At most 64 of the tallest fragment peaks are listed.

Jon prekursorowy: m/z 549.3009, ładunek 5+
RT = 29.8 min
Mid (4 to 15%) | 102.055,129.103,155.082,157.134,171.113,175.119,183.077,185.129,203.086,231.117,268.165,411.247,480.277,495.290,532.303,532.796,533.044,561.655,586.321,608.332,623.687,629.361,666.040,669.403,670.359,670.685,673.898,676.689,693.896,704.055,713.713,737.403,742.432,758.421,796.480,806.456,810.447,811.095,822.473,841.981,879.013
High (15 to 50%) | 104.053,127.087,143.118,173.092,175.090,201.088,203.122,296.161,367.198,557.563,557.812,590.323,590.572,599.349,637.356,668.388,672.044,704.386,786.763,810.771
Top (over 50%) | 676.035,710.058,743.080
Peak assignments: y(1) +R = 175.119; y(3) +HV = 411.247; y(6) +GTV = 668.388; y(7) +K = 796.480; y(8)++ +Y = 480.277; y(11)++ +GKE = 637.356; y(12)++ +I = 693.896; y(13)++ +E = 758.421; y(14)++ +K = 822.473; y(15)++ +L = 879.013; y(17)+++ +EQ = 672.044; y(18)+++ +N = 710.058; y(19)+++ +V = 743.080; y(20)+++ +M = 786.763; y(21)+++ +A = 810.447; b(2) +EA = 201.088; b(2)-H2O = 183.077; b(3)-H2O = 296.161; b(4)-H2O = 367.198; a(1) = 102.055; a(2) = 173.092; internal IG-CO = 143.118; internal AL-CO = 157.134; internal IG = 171.113; internal AM-CO = 175.090; internal AL = 185.129; internal AM = 203.086; internal MV-CO = 203.122; internal MV = 231.117; immonium M = 104.053
Candidates, best first:
1) EALAMVNEQLKEIGKEYKGTVHVR [99%]
Modified residues: none
Molecular formula: C120H200N34O37S
Monoisotopic mass: 2741.4534 Da
Matched intensity: 54%
Backbone bonds with an ion: 16 of 23
From protein: H(2)/formate:CoB-CoM heterodisulfide,ferredoxin reductase subunit B2 (hdrB2, Q6LYD8)
Residues: 97-120
Protein's organism: Methanococcus maripaludis
Neutral mass: 2741.468 Da
Order not fixed by the main ion series: E1-A2, E8-Q9, G14-E16, G19-V21, H22-V23

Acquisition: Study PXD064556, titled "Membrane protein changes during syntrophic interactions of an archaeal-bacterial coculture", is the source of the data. The study's record names Nitratidesulfovibrio vulgaris str. Hildenborough and Methanococcus maripaludis S2. The sample: treatment: monoculture; material: whole cells; medium: CCMA medium, anaerobic, 37 °C; time: stationary phase. Digested with trypsin. Instrument = Orbitrap Exploris 480; fragmentation = HCD.